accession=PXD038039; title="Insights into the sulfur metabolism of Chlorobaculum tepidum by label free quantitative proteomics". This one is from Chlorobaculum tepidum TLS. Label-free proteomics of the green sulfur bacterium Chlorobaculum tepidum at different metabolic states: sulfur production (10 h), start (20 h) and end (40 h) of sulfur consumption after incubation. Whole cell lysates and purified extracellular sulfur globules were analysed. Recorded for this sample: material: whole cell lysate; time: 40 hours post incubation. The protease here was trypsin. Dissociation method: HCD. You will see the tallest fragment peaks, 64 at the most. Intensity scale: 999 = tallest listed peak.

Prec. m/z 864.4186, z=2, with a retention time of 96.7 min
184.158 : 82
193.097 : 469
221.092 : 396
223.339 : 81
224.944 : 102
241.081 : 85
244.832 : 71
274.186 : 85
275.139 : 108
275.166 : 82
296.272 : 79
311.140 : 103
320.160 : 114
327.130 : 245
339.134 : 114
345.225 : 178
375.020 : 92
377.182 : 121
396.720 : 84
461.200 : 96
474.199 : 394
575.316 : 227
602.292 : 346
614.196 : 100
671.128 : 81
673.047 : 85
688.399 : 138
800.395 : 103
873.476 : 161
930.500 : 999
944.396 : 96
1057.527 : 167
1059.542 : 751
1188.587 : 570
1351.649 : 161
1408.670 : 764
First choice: GYVGYEEGGQLTEAVR
Conf.: secure
Could also be: none
Mods: none
Chemical formula: C75H114N20O27
Mass error: +3.7 ppm
Explained intensity: 65%
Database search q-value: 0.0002
Source protein: Probable chaperone protein ClpB 1 (clpB1, Q8KG79)
Species: Chlorobaculum tepidum
Peptide ends: one end was not made by the enzyme
Stretches of unproven order: G1-Y2, G9-Q10, T12-E13, V15-R16
Explained peaks: 193.097 [a(2)]; 221.092 [b(2)]; 274.186 [y(2)]; 320.160 [b(3)]; 345.225 [y(3)]; 377.182 [b(4)]; 575.316 [y(5)]; 688.399 [y(6)]; 873.476 [y(8)]; 930.500 [y(9)]; 1059.542 [y(10)]; 1188.587 [y(11)]; 1351.649 [y(12)]; 1408.670 [y(13)]